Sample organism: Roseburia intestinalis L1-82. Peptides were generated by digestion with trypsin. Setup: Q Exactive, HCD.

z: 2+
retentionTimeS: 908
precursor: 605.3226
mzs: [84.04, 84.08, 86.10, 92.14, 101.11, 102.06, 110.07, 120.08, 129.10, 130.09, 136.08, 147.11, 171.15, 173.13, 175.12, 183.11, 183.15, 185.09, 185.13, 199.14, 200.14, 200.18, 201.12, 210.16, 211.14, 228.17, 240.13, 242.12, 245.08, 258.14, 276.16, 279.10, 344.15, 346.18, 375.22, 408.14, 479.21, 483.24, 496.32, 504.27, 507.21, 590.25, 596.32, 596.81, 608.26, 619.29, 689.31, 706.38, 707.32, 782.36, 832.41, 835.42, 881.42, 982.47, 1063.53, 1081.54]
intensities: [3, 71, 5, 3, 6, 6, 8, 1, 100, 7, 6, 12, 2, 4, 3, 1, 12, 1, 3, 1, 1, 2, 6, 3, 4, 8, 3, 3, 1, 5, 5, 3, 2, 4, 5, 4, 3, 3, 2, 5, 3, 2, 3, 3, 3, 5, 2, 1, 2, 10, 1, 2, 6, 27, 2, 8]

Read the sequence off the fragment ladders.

Precursor m/z 605.3226 at 2+ works out to 1208.631 Da neutral mass.

We read the y series from the C-terminus, starting from water plus a proton (19.018):
y1 147.11: +128.09 = K
y2 276.16: +129.05 = E
y3 375.22: +99.06 = V
y4 504.27: +129.05 = E
y5 619.29: +115.02 = D
y6 782.36: +163.07 = Y
y7 881.42: +99.06 = V
y8 982.47: +101.05 = T
y9 1081.54: +99.07 = V
Intact peptide (MH+) less the final y ion: 128.10 = K

Start at 1.007 (a proton) and follow the b series from the N-terminus:
b2 228.17: +227.16 = a gap, perhaps K + V
b(n) 706.38: +478.21 = an unassigned stretch
b(n) 835.42: +129.04 = E
b(n) 1063.53: +228.11 = a gap, perhaps D + L/I, or E + V, or M + P
How far from the last b ion to MH+ minus water? 128.10 = K

Sequence matched: KVTVYDEVEK (theoretical mass 1208.629 Da).

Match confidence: very strong, 99%
Marked peaks: 147.11 = y1+; 276.16 = y2+; 375.22 = y3+; 504.27 = y4+; 619.29 = y5+; 782.36 = y6+; 881.42 = y7+; 982.47 = y8+; 1081.54 = y9+; 228.17 = b2+; 706.38 = b6+; 835.42 = b7+; 1063.53 = b9+; 129.10 = y1-H2O+; 130.09 = y1-NH3+; 258.14 = y2-H2O+; 210.16 = b2-H2O+; 211.14 = b2-NH3+; 101.11 = a1+; 200.18 = a2+; 596.32 = p-H2O++; 596.81 = p-NH3++; 344.15 = internal DEV; 408.14 = internal YDE; 479.21 = internal TVYD; 507.21 = internal VYDE; 84.04 = imm(E-H2O); 84.08 = imm(K-NH3); 102.06 = imm(E); 136.08 = imm(Y)